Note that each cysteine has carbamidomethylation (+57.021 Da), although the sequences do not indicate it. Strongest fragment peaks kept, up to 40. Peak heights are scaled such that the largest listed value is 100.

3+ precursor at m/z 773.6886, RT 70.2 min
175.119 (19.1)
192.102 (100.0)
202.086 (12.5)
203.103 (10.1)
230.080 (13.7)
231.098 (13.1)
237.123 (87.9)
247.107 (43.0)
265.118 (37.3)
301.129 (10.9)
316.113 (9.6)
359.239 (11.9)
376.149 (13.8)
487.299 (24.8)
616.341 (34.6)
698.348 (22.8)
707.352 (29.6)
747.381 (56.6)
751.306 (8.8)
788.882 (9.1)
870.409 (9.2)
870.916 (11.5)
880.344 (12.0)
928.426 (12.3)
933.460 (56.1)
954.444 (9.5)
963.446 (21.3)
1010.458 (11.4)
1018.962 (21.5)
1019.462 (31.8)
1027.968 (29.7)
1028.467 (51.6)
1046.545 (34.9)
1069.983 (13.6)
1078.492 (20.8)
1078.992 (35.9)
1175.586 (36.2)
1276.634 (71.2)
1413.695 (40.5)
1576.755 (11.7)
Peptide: YTEADYYHTELWMEQALR, 99%
Formula: C105H147N25O33S
Mass error: +5.4 ppm
Explained intensity: 85%
Bond coverage: 15 of 17
Protein: Prolyl 4-hydroxylase subunit alpha-1 (P4HA1, P13674)
Location: 175-192
Organism: Homo sapiens
Precursor neutral mass: 2318.044 Da
Fragment assignments: 175.119 [y_1], 359.239 [y_3], 487.299 [y_4], 616.341 [y_5], 747.381 [y_6], 933.460 [y_7], 1046.545 [y_8], 1175.586 [y_9], 1276.634 [y_10], 1413.695 [y_11], 707.352 [y_11^2+], 1576.755 [y_12], 788.882 [y_12^2+], 870.409 [y_13^2+], 963.446 [y_15^2+], 1027.968 [y_16^2+], 1078.492 [y_17^2+], 265.118 [b_2], 698.348 [y_11-H2O^2+], 954.444 [y_15-H2O^2+], 1018.962 [y_16-H2O^2+], 1019.462 [y_16-NH3^2+], 1069.983 [y_17-NH3^2+], 247.107 [b_2-H2O], 376.149 [b_3-H2O], 237.123 [a_2], 203.103 [internal TE-CO], 231.098 [internal TE], 301.129 [internal YH], 316.113 [internal EAD], 870.916 [y_13^2+ isotope], 1028.467 [y_16^2+ isotope], 1078.992 [y_17^2+ isotope]

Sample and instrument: This one is from Homo sapiens. Experimental condition: strain: HCA2-hTert; material: primary fibroblasts; genotype: ATG7 knockout; treatment: heavy SILAC labeling (13C6 Arg, 13C6 Lys); time: 6 days of labeling; medium: SILAC MEM with 15% dialyzed FBS; setting: confluent quiescent culture. Note that fragmentation was by HCD.